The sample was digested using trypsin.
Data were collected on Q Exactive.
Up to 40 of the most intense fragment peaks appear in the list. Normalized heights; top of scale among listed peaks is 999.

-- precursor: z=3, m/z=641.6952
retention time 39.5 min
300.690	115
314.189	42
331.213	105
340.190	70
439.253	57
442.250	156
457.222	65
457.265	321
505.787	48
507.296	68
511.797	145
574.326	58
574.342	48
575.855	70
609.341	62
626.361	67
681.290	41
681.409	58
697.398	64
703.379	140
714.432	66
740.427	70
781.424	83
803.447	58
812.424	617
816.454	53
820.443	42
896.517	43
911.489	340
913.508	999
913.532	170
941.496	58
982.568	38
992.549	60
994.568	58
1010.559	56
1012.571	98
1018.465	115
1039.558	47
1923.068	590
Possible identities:
  IRGEVAADVVPLEKDVGR 99%
Elemental formula: C83H143N25O27
Precursor mass error: +2.7 ppm
Matched intensity: 70%
Bond coverage: 9 of 17
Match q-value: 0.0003
From protein: Uncharacterized protein (CHLRE_18g749797v5, A0A2K3CNK3)
Measured neutral mass: 1922.064 Da
Matched peaks:
- 331.213: y3
- 439.253: int. VPLE
- 457.265: y8++
- 505.787: b10++
- 574.326: y5
- 609.341: b6-NH3
- 626.361: b6
- 697.398: b7
- 703.379: y6
- 812.424: b8
- 816.454: y7
- 911.489: b9
- 913.508: y8
- 982.568: a10
- 992.549: b10-H2O
- 994.568: y9-H2O
- 1010.559: b10
- 1012.571: y9
- 1923.068: precursor